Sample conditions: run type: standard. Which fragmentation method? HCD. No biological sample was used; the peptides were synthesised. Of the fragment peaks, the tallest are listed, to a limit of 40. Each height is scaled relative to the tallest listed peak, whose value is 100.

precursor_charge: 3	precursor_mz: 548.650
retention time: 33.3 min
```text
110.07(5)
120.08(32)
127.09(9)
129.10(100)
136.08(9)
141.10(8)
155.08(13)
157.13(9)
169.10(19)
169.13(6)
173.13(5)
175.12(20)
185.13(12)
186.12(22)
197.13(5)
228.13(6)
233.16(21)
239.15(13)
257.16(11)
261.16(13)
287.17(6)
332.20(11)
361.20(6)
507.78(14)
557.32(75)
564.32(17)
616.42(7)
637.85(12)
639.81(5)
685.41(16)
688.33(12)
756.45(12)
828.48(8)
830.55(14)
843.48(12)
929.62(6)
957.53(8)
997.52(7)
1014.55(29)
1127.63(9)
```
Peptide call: GKALFLGNSAKPVWR, secure, 99%
Mods: none | Theoretical neutral mass: 1642.9307 Da | Explained intensity: 66% | Backbone bonds with an ion: 12 of 14 | Residues the ladder does not order: G1-K2, P12-V13
Peaks accounted for: 557.32 -> y4; 120.08 -> b3-18^2; 1014.55 -> y9; 186.12 -> b2; 233.16 -> int. LF-28; 175.12 -> y1; 169.10 -> b2-17; 564.32 -> y10^2; 685.41 -> y5; 507.78 -> y9^2; 239.15 -> b3-18; 261.16 -> int. LF; 185.13 -> int. AL; 756.45 -> y6; 843.48 -> y7; 637.85 -> y11^2; 332.20 -> int. ALF; 257.16 -> b3; 157.13 -> int. AL-28; 1127.63 -> y10; 957.53 -> y8; 997.52 -> y9-17; 361.20 -> y2; 169.13 -> int. PV-28; 197.13 -> int. PV